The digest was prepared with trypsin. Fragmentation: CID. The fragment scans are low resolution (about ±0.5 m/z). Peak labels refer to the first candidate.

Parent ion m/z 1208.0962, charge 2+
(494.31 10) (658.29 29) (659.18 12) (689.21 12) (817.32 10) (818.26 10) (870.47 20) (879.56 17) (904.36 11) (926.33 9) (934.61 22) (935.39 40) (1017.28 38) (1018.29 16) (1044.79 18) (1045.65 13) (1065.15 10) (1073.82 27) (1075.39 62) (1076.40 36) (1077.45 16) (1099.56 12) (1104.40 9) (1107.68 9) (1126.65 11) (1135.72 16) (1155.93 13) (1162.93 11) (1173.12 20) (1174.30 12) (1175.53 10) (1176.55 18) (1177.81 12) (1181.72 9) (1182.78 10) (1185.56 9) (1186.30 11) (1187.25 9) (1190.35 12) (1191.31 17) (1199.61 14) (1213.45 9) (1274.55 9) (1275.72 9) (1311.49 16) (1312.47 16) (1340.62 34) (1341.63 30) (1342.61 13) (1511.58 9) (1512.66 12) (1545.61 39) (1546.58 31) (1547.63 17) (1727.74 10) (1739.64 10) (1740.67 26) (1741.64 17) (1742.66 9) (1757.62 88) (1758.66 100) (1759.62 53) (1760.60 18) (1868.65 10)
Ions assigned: 689.21: y6, 817.32: y8, 904.36: y9, 1075.39: y11, 1311.49: y13, 1545.61: y15, 1757.62: y17, 879.56: y17(2+), 1017.28: y19(2+), 658.29: b6, 870.47: b8, 1104.40: b10, 1340.62: b12, 1511.58: b14, 1099.56: b21(2+), 1740.67: y17-17, 1185.56: b11-18, 659.18: b6 isotope, 1076.40: y11 isotope, 1312.47: y13 isotope, 1341.63: b12 isotope, 1546.58: y15 isotope, 1741.64: y17-17 isotope, 1758.66: y17 isotope
Candidate: LGVLFQPDSFVHGNSGAGNNWAK (very strong, 99%)
Modifications: none
Elemental formula: C109H159N31O32
Calculated mass: 2414.1767 Da
Matched intensity: 54%
Bond coverage: 9 of 22
Neutral mass: 2414.178 Da
Order not fixed by the main ion series: L1-L4, F5-Q6, P7-D8, S9-F10, V11-H12, G13-N14, G16-A17, G18-W21, A22-K23